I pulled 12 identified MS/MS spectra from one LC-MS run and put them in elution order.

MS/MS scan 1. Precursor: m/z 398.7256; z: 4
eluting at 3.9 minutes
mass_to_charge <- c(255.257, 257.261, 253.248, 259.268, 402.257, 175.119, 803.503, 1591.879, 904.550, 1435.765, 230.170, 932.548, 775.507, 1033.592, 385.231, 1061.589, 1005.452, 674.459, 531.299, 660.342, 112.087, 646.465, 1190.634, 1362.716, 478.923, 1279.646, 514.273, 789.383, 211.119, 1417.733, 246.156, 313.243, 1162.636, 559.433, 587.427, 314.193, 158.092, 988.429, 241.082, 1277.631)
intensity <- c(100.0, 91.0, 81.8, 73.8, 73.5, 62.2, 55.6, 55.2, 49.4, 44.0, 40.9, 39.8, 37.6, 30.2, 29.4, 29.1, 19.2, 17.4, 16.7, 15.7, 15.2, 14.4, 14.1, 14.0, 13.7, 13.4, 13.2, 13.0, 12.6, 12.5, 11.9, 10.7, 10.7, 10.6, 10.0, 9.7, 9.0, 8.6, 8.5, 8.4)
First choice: (tmt)-K(tmt)SEEEEARR (confidence 99%)
Calculated mass: 1590.8731 Da; Organism: Pisum sativum
Annotation: y1 = 175.119 | y3 = 402.257 | y4 = 531.299 | y5 = 660.342 | y6 = 789.383 | y8 = 1005.452 | b1 = 587.427 | b2 = 674.459 | b3 = 803.503 | b4 = 932.548 | b5 = 1061.589 | b6 = 1190.634 | y1-NH3 = 158.092 | y2-NH3 = 314.193 | y3-NH3 = 385.231 | y4-NH3 = 514.273 | y8-NH3 = 988.429 | a1 = 559.433 | a2 = 646.465 | a3 = 775.507 | a4 = 904.550 | a5 = 1033.592 | a6 = 1162.636 | p = 1591.879 | immonium R-NH3 = 112.087 | intact tag = 230.170

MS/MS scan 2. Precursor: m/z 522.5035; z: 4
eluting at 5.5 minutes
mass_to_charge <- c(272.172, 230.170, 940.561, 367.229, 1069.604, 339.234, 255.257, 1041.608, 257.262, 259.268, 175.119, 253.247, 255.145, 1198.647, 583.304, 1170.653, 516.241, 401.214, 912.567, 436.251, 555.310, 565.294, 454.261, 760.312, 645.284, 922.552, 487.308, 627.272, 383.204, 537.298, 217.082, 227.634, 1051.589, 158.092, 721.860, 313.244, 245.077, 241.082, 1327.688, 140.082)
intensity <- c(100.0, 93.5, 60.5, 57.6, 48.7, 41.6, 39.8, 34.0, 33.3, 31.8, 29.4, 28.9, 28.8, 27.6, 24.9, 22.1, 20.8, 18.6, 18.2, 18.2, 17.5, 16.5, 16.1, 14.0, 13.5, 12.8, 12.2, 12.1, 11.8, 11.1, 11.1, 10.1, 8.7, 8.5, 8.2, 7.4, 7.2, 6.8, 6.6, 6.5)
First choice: (tmt)-HSEK(tmt)EEEDEDEPR (confidence 99%)
Calculated mass: 2085.9857 Da
Annotation: y1 = 175.119 | y2 = 272.172 | y3 = 401.214 | y4 = 516.241 | y5 = 645.284 | y6 = 760.312 | b1 = 367.229 | b2 = 454.261 | b2++ = 227.634 | b3 = 583.304 | b4 = 940.561 | b5 = 1069.604 | b6 = 1198.647 | b7 = 1327.688 | b8++ = 721.860 | y1-NH3 = 158.092 | y2-NH3 = 255.145 | y3-H2O = 383.204 | y5-H2O = 627.272 | b2-H2O = 436.251 | b3-H2O = 565.294 | b4-H2O = 922.552 | b5-H2O = 1051.589 | a1 = 339.234 | a3 = 555.310 | a4 = 912.567 | a5 = 1041.608 | a6 = 1170.653 | int. SE = 217.082 | int. ED = 245.077 | int. EK(tmt) = 487.308 | intact tag = 230.170

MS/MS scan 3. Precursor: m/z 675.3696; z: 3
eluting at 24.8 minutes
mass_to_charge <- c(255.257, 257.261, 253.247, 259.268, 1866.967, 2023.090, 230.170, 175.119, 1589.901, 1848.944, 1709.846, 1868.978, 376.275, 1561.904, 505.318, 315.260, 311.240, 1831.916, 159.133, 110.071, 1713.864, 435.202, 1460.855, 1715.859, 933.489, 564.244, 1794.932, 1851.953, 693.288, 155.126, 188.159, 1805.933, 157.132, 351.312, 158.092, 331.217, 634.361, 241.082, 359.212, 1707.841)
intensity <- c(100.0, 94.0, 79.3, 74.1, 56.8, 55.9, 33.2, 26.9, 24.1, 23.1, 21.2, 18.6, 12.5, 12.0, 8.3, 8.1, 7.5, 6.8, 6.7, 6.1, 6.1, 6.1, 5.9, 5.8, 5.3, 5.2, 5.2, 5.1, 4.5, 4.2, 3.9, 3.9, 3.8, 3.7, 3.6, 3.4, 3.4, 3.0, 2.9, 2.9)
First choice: (tmt)-EK(tmt)K(tmt)EEEEMER (confidence 90%)
Calculated mass: 2023.0864 Da; Organism: Pisum sativum
Annotation: y1 = 175.119 | y3 = 435.202 | y4 = 564.244 | y5 = 693.288 | b1 = 359.212 | b6 = 1460.855 | b7 = 1589.901 | y1-NH3 = 158.092 | a1 = 331.217 | a7 = 1561.904 | intact tag = 230.170

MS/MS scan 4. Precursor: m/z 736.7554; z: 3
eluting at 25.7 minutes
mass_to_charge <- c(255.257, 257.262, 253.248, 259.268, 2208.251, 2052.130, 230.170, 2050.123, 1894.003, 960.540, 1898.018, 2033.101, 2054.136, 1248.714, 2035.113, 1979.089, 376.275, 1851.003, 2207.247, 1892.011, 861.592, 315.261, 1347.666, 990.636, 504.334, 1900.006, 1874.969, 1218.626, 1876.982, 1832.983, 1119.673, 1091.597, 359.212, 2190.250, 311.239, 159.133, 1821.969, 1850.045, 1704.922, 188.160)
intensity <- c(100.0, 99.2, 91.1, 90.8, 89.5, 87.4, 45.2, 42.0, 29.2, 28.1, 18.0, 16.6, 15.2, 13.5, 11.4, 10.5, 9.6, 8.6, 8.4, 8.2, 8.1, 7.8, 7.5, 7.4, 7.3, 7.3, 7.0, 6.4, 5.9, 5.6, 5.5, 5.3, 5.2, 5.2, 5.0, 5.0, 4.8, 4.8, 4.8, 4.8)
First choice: (tmt)-EK(tmt)EDEEEK(tmt)QK(tmt) (confidence 90%)
Calculated mass: 2207.2457 Da
Annotation: y1 = 376.275 | y2 = 504.334 | y3 = 861.592 | y4 = 990.636 | y5 = 1119.673 | y6 = 1248.714 | y9 = 1850.045 | b1 = 359.212 | b4 = 960.540 | b6 = 1218.626 | b7 = 1347.666 | b8 = 1704.922 | b9 = 1832.983 | p = 2208.251 | intact tag = 230.170

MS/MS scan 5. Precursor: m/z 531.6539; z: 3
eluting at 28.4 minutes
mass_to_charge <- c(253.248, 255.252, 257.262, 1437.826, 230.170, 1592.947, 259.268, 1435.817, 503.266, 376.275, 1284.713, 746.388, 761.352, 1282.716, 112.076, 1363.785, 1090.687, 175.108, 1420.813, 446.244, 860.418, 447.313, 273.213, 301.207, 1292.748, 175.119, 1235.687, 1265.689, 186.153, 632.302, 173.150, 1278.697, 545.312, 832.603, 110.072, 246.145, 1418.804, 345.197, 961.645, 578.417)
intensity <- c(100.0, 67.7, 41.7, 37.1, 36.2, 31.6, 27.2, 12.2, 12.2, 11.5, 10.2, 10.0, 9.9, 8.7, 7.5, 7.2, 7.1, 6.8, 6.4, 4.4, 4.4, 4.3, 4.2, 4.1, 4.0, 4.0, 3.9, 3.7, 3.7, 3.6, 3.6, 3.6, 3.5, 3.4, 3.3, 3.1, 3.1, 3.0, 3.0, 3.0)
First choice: (tmt)-ASDEEVK(tmt)K(tmt) (confidence 90%)
Calculated mass: 1591.9390 Da; Organism: Pisum sativum
Annotation: y1 = 376.275 | y3 = 832.603 | y4 = 961.645 | y5 = 1090.687 | y7 = 1292.748 | b1 = 301.207 | b3 = 503.266 | b5 = 761.352 | b6 = 860.418 | a1 = 273.213 | p = 1592.947 | intact tag = 230.170

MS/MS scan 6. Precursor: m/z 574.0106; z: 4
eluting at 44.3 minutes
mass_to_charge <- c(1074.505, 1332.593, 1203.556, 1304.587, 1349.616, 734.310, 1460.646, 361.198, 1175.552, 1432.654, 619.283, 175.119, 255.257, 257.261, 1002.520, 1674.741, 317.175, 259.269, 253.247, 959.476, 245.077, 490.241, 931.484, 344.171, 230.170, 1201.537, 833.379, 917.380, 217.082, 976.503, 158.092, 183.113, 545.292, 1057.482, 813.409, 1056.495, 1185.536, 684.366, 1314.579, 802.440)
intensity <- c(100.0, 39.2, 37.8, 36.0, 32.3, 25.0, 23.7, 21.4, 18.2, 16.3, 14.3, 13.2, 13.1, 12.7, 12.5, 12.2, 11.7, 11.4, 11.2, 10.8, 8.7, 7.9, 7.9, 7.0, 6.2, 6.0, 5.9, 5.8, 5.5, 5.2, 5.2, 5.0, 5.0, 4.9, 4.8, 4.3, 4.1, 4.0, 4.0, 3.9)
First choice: (tmt)-WEREEDEEQVDEEWR (confidence 99%)
Calculated mass: 2292.0134 Da
Annotation: y1 = 175.119 | y2 = 361.198 | y3 = 490.241 | y4 = 619.283 | y5 = 734.310 | y6 = 833.379 | b2 = 545.292 | b5 = 959.476 | b6 = 1074.505 | b7 = 1203.556 | b8 = 1332.593 | b9 = 1460.646 | b11 = 1674.741 | y1-NH3 = 158.092 | y2-NH3 = 344.171 | b3-NH3 = 684.366 | b4-NH3 = 813.409 | b6-H2O = 1056.495 | b6-NH3 = 1057.482 | b7-H2O = 1185.536 | b8-H2O = 1314.579 | a5 = 931.484 | a7 = 1175.552 | a8 = 1304.587 | a9 = 1432.654 | int. ED-CO = 217.082 | int. ED = 245.077 | intact tag = 230.170

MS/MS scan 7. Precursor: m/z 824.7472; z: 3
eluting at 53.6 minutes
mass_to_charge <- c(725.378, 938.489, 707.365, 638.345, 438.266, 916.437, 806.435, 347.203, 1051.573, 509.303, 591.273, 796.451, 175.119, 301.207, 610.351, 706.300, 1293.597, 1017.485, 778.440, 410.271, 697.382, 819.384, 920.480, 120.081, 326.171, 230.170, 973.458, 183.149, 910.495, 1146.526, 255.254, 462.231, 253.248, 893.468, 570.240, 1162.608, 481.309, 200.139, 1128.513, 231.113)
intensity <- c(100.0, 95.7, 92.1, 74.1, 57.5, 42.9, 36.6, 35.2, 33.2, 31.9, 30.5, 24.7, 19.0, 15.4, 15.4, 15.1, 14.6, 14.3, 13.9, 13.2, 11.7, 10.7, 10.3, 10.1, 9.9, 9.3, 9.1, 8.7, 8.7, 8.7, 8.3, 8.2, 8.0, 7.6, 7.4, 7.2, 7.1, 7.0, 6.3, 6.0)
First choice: (tmt)-AHAESVNLQFETPLDEDTAR (confidence 99%)
Calculated mass: 2471.2131 Da; Organism: Pisum sativum
Annotation: y1 = 175.119 | y3 = 347.203 | y4 = 462.231 | y5 = 591.273 | y6 = 706.300 | y7 = 819.384 | y8 = 916.437 | y9 = 1017.485 | y10 = 1146.526 | y11 = 1293.597 | b1 = 301.207 | b2 = 438.266 | b3 = 509.303 | b4 = 638.345 | b5 = 725.378 | b7 = 938.489 | b8 = 1051.573 | y10-H2O = 1128.513 | y17-H2O++ = 973.458 | b5-H2O = 707.365 | b6-H2O = 806.435 | b7-H2O = 920.480 | b9-NH3 = 1162.608 | a2 = 410.271 | a3 = 481.309 | a4 = 610.351 | a5 = 697.382 | a7 = 910.495 | int. PLD = 326.171 | int. PLDED = 570.240 | immonium F = 120.081 | intact tag = 230.170

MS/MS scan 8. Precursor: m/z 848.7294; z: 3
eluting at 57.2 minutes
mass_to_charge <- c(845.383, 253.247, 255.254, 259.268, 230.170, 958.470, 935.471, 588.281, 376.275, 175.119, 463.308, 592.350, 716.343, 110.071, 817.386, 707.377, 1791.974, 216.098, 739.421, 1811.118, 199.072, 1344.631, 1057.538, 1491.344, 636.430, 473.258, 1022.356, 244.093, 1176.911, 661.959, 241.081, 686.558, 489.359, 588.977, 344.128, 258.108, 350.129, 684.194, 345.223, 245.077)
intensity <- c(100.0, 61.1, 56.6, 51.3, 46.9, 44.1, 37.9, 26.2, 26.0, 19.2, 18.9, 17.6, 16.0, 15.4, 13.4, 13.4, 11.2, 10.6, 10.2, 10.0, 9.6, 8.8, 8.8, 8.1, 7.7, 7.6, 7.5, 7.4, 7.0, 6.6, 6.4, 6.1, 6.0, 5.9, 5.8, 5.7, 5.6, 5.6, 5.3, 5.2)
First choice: [+229.1629]-QDDQELVSQSC[+45.9877]TPMDESK[+229.1629] (confidence 90%)
Organism: Pisum sativum
Annotation: y1 = 376.275 | y2 = 463.308 | y3 = 592.350 | y4 = 707.377 | y6 = 935.471 | b2 = 473.258 | b3 = 588.281 | b4 = 716.343 | b5 = 845.383 | b6 = 958.470 | b7 = 1057.538 | a5 = 817.386 | int. SQ = 216.098 | int. DQ = 244.093 | int. DE = 245.077 | int. QE = 258.108 | int. PMD = 344.128 | intact tag = 230.170

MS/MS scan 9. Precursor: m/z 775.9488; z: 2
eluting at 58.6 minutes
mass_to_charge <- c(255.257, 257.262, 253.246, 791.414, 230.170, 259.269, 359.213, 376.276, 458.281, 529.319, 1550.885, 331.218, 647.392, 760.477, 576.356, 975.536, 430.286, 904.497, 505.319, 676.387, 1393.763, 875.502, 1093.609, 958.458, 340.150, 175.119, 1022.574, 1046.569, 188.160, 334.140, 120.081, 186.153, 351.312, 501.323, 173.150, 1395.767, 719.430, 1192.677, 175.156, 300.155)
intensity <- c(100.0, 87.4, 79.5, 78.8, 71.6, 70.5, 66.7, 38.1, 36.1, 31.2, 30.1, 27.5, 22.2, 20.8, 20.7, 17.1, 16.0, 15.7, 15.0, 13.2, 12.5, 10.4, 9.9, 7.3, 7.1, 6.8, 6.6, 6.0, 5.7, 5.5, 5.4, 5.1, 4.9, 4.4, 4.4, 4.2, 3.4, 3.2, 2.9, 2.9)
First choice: (tmt)-EVAFDIAAEK(tmt) (confidence 99%)
Calculated mass: 1549.8758 Da; Organism: Pisum sativum
Annotation: y1 = 376.276 | y2 = 505.319 | y3 = 576.356 | y4 = 647.392 | y5 = 760.477 | y6 = 875.502 | y7 = 1022.574 | y8 = 1093.609 | y9 = 1192.677 | b1 = 359.213 | b2 = 458.281 | b3 = 529.319 | b4 = 676.387 | b5 = 791.414 | b6 = 904.497 | b7 = 975.536 | b8 = 1046.569 | a1 = 331.218 | a2 = 430.286 | a3 = 501.323 | p = 1550.885 | int. DIA = 300.155 | int. AFD = 334.140 | immonium F = 120.081 | intact tag = 230.170

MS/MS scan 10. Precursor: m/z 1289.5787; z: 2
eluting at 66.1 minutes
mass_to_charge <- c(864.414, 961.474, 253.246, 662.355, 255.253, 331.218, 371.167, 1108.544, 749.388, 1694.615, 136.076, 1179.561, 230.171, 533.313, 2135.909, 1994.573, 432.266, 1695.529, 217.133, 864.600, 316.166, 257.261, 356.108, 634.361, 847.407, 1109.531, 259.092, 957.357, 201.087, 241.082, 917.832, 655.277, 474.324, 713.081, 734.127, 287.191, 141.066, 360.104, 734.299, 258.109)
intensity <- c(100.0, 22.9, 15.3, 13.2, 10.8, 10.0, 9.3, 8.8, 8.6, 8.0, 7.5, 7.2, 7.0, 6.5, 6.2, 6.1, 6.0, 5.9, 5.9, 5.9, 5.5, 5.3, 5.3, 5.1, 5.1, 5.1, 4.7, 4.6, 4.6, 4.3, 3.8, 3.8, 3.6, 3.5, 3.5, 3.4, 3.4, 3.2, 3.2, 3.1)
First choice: (tmt)-TTTESDPFATTAAGGAEEDDLYS (confidence 90%)
Calculated mass: 2577.1445 Da; Organism: Pisum sativum
Annotation: b1 = 331.218 | b2 = 432.266 | b3 = 533.313 | b4 = 662.355 | b5 = 749.388 | b6 = 864.414 | b7 = 961.474 | b8 = 1108.544 | a4 = 634.361 | int. AE = 201.087 | int. EE-H2O = 241.082 | int. GAE = 258.109 | int. EE = 259.092 | int. PFA = 316.166 | int. EDD = 360.104 | immonium Y = 136.076 | intact tag = 230.171

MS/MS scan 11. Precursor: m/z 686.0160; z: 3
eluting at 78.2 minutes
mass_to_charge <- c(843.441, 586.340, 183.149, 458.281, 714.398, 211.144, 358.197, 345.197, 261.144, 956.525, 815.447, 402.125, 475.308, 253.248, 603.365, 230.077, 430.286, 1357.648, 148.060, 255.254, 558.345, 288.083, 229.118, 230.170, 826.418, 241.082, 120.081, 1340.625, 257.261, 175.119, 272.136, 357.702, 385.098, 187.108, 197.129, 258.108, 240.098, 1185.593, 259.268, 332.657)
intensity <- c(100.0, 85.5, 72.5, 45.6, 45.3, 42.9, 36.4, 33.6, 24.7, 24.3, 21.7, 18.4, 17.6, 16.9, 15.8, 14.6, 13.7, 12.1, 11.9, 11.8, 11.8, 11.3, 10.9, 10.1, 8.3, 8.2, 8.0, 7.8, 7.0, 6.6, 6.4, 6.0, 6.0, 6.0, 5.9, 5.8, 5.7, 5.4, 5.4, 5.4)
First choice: (tmt)-DLQQEINDGDVEIPLE (confidence 99%)
Calculated mass: 2055.0211 Da; Organism: Pisum sativum
Annotation: y1 = 148.060 | y2 = 261.144 | y3 = 358.197 | b1 = 345.197 | b2 = 458.281 | b3 = 586.340 | b4 = 714.398 | b5 = 843.441 | b6 = 956.525 | b8 = 1185.593 | b10 = 1357.648 | b5-NH3 = 826.418 | b10-NH3 = 1340.625 | a2 = 430.286 | a3 = 558.345 | a5 = 815.447 | int. IP-CO = 183.149 | int. IP = 211.144 | int. VE = 229.118 | int. ND = 230.077 | int. QE-H2O = 240.098 | int. QE = 258.108 | int. DGD = 288.083 | int. NDGD = 402.125 | intact tag = 230.170

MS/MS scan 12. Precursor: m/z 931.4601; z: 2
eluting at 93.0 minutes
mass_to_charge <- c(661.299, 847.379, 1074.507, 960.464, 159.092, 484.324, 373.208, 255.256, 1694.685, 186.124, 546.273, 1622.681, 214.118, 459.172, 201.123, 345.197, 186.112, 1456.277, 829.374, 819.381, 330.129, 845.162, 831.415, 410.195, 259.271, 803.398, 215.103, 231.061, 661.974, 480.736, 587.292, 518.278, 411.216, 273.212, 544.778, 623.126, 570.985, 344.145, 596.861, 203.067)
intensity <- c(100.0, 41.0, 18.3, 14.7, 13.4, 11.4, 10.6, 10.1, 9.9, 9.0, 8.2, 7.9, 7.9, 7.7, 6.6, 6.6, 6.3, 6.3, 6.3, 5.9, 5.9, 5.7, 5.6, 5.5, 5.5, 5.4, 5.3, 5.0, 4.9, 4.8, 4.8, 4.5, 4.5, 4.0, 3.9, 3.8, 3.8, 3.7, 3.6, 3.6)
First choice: (tmt)-DSNDWLNVDDIDVI (confidence 90%)
Calculated mass: 1860.8944 Da; Organism: Pisum sativum
Annotation: b1 = 345.197 | b3 = 546.273 | b4 = 661.299 | b5 = 847.379 | b6 = 960.464 | b7 = 1074.507 | b5-H2O = 829.374 | a3 = 518.278 | a5 = 819.381 | int. NV-CO = 186.124 | int. DD-CO = 203.067 | int. NV = 214.118 | int. VD = 215.103 | int. DD = 231.061 | int. VDD = 330.129 | int. DDI = 344.145 | int. DDID = 459.172 | immonium W = 159.092

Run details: Origin (species): Lathyrus oleraceus subsp. oleraceus. Sample details: material: seed protein isolate. Proteolytic enzyme: trypsin. Run on Q Exactive.